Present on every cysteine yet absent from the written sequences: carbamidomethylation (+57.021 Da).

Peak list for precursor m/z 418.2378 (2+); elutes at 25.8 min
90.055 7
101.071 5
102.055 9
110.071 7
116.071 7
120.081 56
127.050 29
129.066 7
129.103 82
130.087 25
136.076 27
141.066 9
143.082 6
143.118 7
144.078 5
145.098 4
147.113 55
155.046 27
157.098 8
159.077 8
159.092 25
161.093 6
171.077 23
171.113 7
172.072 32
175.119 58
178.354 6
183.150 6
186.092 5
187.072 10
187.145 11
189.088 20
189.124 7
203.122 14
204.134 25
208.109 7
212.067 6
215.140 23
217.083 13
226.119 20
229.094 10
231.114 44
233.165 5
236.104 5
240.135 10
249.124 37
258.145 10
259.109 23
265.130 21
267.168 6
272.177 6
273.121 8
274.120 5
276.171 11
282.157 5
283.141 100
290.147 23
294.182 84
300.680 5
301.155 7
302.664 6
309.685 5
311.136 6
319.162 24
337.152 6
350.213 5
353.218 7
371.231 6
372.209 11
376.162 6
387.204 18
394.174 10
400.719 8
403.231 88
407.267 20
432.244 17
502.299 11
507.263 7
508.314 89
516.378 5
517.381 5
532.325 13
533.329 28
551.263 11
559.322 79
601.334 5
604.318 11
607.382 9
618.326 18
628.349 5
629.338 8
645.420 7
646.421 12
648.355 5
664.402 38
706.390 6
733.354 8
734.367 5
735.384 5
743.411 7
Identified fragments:
mz,ion
120.08,immonium F
129.10,y(1)-H2O
130.09,y(1)-NH3
144.08,a(2)
147.11,y(1)
155.05,b(2)-NH3
172.07,b(2)
212.07,b(3)-NH3
229.09,b(3)
240.14,internal-GVT-H2O
258.15,internal-GVT
276.17,y(2)-H2O
294.18,y(2)
311.14,b(4)-NH3
371.23,internal-GVTL
407.27,y(3)
508.31,y(4)
607.38,y(5)
664.40,y(6)
Likeliest peptide: GNGVTLFK - 0.99
PTMs: none | Formula: C38H62N10O11 | Calculated mass: 834.4600 Da | Mass error: +1.3 ppm | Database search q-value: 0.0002 | Order not fixed by the main ion series: G1-N2
Looks chimeric with: TDWLDGK, charge 2, m/z 417.70; its peaks: y(2) 204.13, b(2) 217.08, y(3) 319.16, y(4) 432.24, y(5) 618.33, y(6) 733.35

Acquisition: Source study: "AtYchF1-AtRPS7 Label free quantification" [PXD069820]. The sample under study is from Arabidopsis thaliana. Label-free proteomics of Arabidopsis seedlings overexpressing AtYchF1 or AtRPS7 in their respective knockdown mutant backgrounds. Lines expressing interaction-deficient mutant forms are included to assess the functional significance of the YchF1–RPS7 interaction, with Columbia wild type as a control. The peptides result from digestion with trypsin. Recorded with HCD fragmentation (instrument: Orbitrap Fusion Lumos).